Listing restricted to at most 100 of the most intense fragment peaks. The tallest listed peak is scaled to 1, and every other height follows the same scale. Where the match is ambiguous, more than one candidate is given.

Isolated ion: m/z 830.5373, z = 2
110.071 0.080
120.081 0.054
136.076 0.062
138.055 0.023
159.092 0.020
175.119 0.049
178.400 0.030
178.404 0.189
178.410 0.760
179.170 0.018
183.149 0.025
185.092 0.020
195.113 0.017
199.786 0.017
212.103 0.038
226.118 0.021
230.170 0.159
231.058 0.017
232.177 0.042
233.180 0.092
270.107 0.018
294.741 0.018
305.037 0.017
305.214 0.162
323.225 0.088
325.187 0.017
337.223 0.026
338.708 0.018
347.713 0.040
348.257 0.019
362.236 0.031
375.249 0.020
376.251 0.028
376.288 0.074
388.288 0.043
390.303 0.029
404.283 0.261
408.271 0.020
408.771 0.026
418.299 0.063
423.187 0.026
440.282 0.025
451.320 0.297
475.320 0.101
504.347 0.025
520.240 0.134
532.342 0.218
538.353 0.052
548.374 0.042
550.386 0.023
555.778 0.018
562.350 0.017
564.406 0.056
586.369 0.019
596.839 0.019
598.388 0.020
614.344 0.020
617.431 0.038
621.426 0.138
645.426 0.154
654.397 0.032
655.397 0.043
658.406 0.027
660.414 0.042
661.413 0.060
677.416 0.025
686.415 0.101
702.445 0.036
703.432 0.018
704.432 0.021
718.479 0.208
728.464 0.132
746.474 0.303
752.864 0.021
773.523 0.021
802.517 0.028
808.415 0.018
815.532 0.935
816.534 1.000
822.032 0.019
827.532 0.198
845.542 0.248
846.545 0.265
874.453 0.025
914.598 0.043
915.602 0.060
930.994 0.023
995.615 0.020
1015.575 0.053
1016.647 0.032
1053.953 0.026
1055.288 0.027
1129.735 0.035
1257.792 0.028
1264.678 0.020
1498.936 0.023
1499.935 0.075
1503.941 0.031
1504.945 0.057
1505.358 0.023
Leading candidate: (tmtpro)-VQLTVPPGIK(tmtpro)
Match confidence: near certain
Close rivals: -
Mods: a TMTpro tag on the N-terminus and a TMTpro tag on K10
Molecular formula: C65[13C]14H136N14[15N]4O19
Calculated mass: 1659.0580 Da
Explained intensity: 44%
Bonds covered: 9 of 9
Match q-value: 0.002
Neutral mass: 1659.060 Da
Ions assigned: 451.320 y1 | 564.406 y2 | 621.426 y3 | 718.479 y4 | 815.532 y5 | 408.271 y5^2 | 914.598 y6 | 404.283 b1 | 532.342 b2 | 645.426 b3 | 746.474 b4 | 845.542 b5 | 728.464 b4-H2O | 827.532 b5-H2O | 376.288 a1 | 504.347 a2 | 617.431 a3 | 822.032 precursor-NH3^2 | 305.214 cleaved tag | 846.545 b5 13C

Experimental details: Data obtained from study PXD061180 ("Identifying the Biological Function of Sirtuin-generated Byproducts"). The sample is from Homo sapiens. Conditions of this sample: strain: HCT116; material: cell lysate; extract: soluble fraction after 48-58 °C heat gradient; multiplexed treatments: water control, O-acetyl-ADP-ribose, ADP-ribose, nicotinamide, NAD, AMP (1 mM each). The digest was prepared with trypsin. These are HCD spectra acquired on Orbitrap Fusion Lumos.